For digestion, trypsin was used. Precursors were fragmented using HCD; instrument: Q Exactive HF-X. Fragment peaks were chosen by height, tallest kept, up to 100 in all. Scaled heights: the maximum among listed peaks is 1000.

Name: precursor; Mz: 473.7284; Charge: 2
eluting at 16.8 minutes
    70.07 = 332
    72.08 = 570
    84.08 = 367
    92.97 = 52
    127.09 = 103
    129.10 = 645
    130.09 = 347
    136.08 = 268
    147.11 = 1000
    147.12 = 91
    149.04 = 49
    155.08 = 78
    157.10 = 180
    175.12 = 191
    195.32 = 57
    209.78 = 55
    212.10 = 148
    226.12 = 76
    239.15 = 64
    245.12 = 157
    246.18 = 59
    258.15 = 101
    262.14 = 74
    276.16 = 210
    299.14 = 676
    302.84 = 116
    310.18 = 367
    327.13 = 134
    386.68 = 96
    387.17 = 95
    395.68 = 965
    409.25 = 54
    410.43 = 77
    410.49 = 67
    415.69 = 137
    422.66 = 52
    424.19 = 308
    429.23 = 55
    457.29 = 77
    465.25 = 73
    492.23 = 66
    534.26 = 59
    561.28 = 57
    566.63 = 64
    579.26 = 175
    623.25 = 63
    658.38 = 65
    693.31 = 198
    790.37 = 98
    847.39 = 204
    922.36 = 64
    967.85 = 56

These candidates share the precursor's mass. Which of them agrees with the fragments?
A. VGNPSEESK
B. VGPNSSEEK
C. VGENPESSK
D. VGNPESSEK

B (VGPNSSEEK). In terms of matched b and y ions, the counts are 8 for A, 10 for B, 6 for C and 8 for D.

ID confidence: 99%
Interpreted peaks:
70.07: imm(P)
72.08: imm(V)
84.08: imm(K-NH3)
127.09: internal GP-CO
129.10: a2
130.09: y1-NH3
147.11: y1
155.08: internal GP
157.10: b2
212.10: internal PN
258.15: y2-H2O
276.16: y2
299.14: internal PNS
386.68: y7-H2O²⁺
387.17: y7-NH3²⁺
395.68: y7²⁺
415.69: y8-NH3²⁺
424.19: y8²⁺
492.23: y4
579.26: y5
693.31: y6
790.37: y7
847.39: y8